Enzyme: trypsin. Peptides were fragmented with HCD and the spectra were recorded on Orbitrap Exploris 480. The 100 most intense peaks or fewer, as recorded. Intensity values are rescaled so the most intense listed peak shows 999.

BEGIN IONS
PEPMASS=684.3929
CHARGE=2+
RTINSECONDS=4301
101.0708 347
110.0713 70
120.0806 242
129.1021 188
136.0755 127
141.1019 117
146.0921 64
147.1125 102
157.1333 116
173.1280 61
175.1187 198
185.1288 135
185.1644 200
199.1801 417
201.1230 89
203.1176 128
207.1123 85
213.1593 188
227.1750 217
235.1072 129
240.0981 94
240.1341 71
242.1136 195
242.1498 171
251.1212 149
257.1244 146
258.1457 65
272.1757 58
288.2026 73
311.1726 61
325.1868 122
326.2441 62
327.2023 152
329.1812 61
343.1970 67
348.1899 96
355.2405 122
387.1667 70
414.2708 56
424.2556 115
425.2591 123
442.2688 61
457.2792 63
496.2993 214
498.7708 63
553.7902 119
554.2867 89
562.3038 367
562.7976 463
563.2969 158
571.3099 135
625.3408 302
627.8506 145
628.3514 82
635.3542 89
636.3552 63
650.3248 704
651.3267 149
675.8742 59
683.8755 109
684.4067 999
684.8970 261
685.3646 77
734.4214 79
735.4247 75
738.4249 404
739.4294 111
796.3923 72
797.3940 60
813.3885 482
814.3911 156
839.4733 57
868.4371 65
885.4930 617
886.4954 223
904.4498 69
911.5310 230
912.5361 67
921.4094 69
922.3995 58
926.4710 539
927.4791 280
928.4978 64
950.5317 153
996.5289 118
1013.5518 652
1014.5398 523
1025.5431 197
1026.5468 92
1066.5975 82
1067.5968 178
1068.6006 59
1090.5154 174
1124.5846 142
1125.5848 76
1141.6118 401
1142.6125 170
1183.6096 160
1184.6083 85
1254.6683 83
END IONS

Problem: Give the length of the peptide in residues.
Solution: 11 residues in total.

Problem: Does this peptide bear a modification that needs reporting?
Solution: No, there is none to report.

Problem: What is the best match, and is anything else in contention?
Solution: ILQQFLEAHLR - very high, 99%

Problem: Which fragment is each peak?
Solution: y1 at 175.12; y2 at 288.20; y3 at 425.26; y4 at 496.30; y5 at 625.34; y6 at 738.42; y7 at 885.49; y8 at 1013.55; y9 at 1141.61; y9(2+) at 571.31; y10(2+) at 627.85; b2 at 227.18; y8-17 at 996.53; y8-17(2+) at 498.77; y9-17 at 1124.58; y9-18(2+) at 562.30; y9-17(2+) at 562.80; a2 at 199.18; p-17(2+) at 675.87; Q immonium at 101.07; H immonium at 110.07; F immonium at 120.08; y9-17(2+) isotope at 563.30; y10(2+) isotope at 628.35; y6 isotope at 739.43; y7 isotope at 886.50; y9-17 isotope at 1125.58; y9 isotope at 1142.61
Another precursor seems to contribute: LAGTVLYPGSSFR, charge 2, m/z 684.37; its peaks: b2 at 185.13; b3 at 242.15; b4 at 343.20; b5 at 442.27; y6 at 650.32; y7 at 813.39; y8 at 926.47; y9 at 1025.54; y11 at 1183.61